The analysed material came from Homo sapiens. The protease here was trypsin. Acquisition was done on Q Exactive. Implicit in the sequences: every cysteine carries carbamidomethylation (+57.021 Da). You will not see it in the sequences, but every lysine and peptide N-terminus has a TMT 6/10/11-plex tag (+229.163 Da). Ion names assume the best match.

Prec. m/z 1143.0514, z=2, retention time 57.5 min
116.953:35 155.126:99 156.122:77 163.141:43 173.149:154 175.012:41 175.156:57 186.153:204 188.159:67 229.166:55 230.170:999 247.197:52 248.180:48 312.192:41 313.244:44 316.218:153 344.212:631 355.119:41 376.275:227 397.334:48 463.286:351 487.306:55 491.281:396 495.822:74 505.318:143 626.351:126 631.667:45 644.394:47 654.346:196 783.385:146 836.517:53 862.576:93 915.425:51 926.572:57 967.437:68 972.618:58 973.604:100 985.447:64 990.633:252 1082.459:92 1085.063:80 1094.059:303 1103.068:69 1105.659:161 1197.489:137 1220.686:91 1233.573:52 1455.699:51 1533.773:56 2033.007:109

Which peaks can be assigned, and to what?
cleaved tag (230.170), b1 (344.212), b2 (491.281), a2 (463.286), precursor-H3PO4²⁺ (1094.059), y4 (990.633), y1 (376.275), b3 (654.346), y5 (1105.659), a1 (316.218), b4 (783.385), y2 (505.318), b8-H3PO4 (1197.489), a3 (626.351), y4-NH3 (973.604), y3 (862.576), b7-H3PO4 (1082.459), y6 (1220.686), b6-H3PO4 (967.437), y4-H2O (972.618), y9-H3PO4 (1533.773), y2-H2O (487.306)

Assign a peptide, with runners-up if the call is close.
  NFYES(+79.97)DDDQKEK, probability 0.99

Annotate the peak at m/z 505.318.
The annotation at m/z 505.318 is y2, which stands for the last 2 residues (EK), charge 1+.

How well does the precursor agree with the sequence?
The mass error is +0.6 ppm, as the calculated m/z is 1143.0507.